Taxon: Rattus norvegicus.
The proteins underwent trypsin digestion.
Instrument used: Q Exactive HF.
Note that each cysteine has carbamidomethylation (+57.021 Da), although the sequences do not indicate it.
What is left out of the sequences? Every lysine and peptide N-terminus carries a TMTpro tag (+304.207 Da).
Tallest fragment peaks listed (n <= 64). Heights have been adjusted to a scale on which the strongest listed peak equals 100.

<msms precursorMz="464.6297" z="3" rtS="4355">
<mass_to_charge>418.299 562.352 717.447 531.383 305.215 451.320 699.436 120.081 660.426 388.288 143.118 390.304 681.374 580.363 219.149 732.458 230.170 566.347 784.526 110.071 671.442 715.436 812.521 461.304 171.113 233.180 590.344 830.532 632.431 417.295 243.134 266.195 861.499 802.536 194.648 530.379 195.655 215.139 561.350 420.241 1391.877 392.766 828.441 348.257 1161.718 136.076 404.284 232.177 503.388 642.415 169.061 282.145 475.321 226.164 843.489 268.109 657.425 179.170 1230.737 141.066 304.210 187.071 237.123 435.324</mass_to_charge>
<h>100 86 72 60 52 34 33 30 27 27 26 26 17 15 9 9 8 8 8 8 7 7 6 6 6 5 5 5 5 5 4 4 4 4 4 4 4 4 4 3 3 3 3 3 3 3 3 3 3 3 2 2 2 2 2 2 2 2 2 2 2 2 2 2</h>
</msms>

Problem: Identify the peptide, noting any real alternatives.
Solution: LLPPSEK, high, 85%

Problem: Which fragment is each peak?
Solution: 226.164 = y1 2+ | 282.145 = PPS internal | 305.215 = cleaved tag | 390.304 = a1 | 418.299 = b1 | 451.320 = y1 | 503.388 = a2 | 531.383 = b2 | 562.352 = y2-H2O | 580.363 = y2 | 784.526 = a5 | 812.521 = b5 | 843.489 = y5-H2O | 861.499 = y5 | 1391.877 = parent